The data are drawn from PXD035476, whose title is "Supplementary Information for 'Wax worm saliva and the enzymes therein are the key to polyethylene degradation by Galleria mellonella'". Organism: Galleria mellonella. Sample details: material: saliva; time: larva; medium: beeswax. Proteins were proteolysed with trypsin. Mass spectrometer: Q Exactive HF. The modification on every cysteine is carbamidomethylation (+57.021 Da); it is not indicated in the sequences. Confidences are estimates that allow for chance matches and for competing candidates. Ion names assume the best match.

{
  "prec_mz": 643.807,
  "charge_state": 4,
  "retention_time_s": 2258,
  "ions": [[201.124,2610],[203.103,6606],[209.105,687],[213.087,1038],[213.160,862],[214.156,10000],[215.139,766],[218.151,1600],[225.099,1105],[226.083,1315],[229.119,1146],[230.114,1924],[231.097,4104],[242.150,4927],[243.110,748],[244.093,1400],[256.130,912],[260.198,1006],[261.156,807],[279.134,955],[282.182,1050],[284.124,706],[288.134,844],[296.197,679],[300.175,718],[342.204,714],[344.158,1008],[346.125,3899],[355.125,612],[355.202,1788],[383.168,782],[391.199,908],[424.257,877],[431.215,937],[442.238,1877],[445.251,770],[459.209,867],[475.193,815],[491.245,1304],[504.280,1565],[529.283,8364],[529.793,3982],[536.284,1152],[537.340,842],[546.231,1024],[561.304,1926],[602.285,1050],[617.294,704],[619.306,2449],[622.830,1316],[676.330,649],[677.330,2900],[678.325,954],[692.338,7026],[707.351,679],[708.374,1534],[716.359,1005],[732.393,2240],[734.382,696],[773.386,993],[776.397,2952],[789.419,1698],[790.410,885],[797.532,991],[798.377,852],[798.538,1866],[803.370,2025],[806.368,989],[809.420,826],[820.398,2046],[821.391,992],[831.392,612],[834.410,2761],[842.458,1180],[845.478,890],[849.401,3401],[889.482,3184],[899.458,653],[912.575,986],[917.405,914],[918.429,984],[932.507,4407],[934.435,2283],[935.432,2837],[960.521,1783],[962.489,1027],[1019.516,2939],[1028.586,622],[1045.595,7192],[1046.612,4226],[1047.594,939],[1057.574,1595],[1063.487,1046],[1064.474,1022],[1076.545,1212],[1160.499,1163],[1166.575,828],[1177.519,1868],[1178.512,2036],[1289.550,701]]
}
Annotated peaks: y_2 218.151, y_3 355.202, y_4 442.238, y_5 529.283, y_6 692.338, y_7 820.398, y_8 934.435, y_9 1063.487, y_10 1177.519, b_2 231.097, b_3 346.125, b_4 459.209, b_6 734.382, b_7 849.401, b_8 962.489, b_9 1019.516, b_10 1166.575, y_2-NH3 201.124, y_5-H2O^2 256.130, y_7-NH3 803.370, y_8-NH3 917.405, y_10-NH3 1160.499, b_2-H2O 213.087, b_6-H2O 716.359, b_7-H2O 831.392, a_2 203.103, a_4 431.215, int TQN 344.158, int SSHA 383.168, int KFD 391.199, int YSSH 475.193, int DIKF 504.280, y_10 iso1 1178.512
Peptide: TEDIKFDIGFTQNENQYSSHAK - almost certain, 99%
Modified residues: none | Intensity explained: 39% | Cleavages seen: 17 of 21 | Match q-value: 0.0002 | Measured neutral mass: 2571.199 Da | Stretches of unproven order: T1-E2, K5-F6, T11-Q12, A21-K22